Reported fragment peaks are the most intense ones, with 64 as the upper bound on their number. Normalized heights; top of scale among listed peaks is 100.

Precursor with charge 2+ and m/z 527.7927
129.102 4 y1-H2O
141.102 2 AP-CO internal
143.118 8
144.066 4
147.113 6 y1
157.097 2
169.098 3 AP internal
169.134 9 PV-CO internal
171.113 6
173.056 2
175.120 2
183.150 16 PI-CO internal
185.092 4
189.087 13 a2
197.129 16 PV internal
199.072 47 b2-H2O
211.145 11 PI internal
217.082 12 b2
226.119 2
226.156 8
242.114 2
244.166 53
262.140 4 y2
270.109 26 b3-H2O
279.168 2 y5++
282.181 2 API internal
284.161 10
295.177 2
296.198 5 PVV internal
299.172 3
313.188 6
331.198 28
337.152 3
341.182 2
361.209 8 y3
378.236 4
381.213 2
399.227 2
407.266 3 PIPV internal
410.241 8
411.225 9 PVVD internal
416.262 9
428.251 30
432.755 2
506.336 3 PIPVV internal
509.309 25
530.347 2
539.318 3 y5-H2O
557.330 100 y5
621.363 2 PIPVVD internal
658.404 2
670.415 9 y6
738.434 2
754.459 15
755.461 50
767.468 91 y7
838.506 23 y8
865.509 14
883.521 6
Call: DTAPIPVVDK
Confidence: confident, 99%
Mods: none; Monoisotopic mass: 1053.5706 Da; Bonds covered: 7 of 9; Measured neutral mass: 1053.571 Da

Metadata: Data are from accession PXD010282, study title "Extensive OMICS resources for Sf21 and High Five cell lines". Organisms in this study: Spodoptera frugiperda and Trichoplusia ni. Recorded for this sample: strain: High Five; material: cells; extract: tryptic peptides, high pH reversed-phase prefractionated; method: MaxQuant Andromeda peak list, HCD FTMS. The proteins had been digested by trypsin. Peaks come from MaxQuant's processed lists, in which most multiply charged fragments are given as 1+.